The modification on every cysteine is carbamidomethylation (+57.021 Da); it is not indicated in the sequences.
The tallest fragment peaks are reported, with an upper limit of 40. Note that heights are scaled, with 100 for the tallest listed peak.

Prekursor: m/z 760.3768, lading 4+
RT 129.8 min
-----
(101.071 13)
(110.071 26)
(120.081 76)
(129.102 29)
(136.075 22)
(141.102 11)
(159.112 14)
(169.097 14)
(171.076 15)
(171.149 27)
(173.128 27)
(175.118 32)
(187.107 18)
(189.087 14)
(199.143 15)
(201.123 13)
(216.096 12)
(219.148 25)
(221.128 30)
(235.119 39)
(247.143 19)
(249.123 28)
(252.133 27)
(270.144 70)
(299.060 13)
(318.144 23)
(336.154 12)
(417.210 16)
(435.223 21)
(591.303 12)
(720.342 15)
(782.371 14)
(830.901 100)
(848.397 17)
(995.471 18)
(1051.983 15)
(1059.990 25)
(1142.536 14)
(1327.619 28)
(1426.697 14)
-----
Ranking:
* VSTFVVSTVNTQDPHVNAFFQECQKR	0.99
Chemical formula: C133H204N38O42S; Theoretical neutral mass: 3037.4716 Da; Backbone bonds with an ion: 13 of 25; From protein: Dedicator of cytokinesis protein 10 (DOCK10, Q96BY6); Protein's organism: Homo sapiens; Neutral mass: 3037.478 Da
Peaks accounted for:
Imm-Q	101.07
Imm-H	110.07
Imm-F	120.08
a2	159.11
b2-H2O	169.10
internal ST-H2O	171.08
internal VV-CO	171.15
internal TV-CO	173.13
y1	175.12
b2	187.11
internal ST	189.09
internal VV	199.14
internal TV	201.12
internal NT	216.10
internal FV-CO	219.15
internal TF-CO	221.13
internal PH	235.12
internal FV	247.14
internal TF	249.12
b3-H2O	270.14
internal STF-H2O	318.14
internal STF	336.15
b4-H2O	417.21
b4	435.22
y4	591.30
y5	720.34
y12++	782.37
y13++	830.90
y6	848.40
y7	995.47
y17++	1059.99
y8	1142.54
y10	1327.62
y11	1426.70

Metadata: Species of origin: Homo sapiens. Conditions of this sample: material: peripheral blood mononuclear cells; treatment: untreated control; extract: nuclear proteins; method: Q Exactive LC-MS/MS. Proteolytic enzyme: trypsin. The peptide ions were fragmented by HCD.